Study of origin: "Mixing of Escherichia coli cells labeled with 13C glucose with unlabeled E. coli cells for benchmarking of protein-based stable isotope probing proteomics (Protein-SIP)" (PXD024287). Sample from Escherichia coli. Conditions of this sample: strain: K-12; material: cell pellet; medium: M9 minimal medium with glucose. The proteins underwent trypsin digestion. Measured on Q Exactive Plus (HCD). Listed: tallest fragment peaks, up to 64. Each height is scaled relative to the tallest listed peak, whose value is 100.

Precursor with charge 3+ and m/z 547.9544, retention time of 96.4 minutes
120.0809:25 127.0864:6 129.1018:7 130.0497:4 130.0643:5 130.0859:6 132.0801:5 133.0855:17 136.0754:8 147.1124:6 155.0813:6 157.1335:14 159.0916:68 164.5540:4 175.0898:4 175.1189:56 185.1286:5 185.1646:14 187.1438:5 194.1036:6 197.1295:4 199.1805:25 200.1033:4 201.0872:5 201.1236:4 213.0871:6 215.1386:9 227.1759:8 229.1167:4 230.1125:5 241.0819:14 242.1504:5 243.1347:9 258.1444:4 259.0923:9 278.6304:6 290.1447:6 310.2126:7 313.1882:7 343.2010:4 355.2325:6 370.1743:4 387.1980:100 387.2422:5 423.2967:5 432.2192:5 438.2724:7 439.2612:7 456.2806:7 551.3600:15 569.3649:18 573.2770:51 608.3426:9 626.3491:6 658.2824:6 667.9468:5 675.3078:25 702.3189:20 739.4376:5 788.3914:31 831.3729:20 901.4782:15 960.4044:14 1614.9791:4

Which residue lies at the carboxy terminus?
Arginine [R].

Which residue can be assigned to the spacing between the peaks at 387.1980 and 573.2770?
The separation is 186.0790, consistent with tryptophan (W) at residue mass 186.0793.

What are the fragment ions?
{"y1 +R": 175.1189, "y2 +D": 290.1447, "y3 +P": 387.1980, "y3^2": 194.1036, "y4 +W": 573.2770, "y5 +E": 702.3189, "y7 +EE": 960.4044, "b2 +LL": 227.1759, "b3 +Q": 355.2325, "b4 +T": 456.2806, "b5 +L": 569.3649, "y3-17": 370.1743, "y4-17^2": 278.6304, "b4-18": 438.2724, "b5-18": 551.3600, "a2": 199.1805, "internal TL-28": 187.1438, "internal TL-18": 197.1295, "internal PD": 213.0871, "internal TL": 215.1386, "internal QT": 230.1125, "internal EE-18": 241.0819, "internal LQ": 242.1504, "internal IE": 243.1347, "internal EE": 259.0923, "Imm-W": 159.0916}

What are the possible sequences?
#1 LLQTLIEEEWPDR (firm, 99%)

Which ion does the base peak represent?
At m/z 387.1980: y3, corresponding to the last 3 residues (PDR), charge 1+.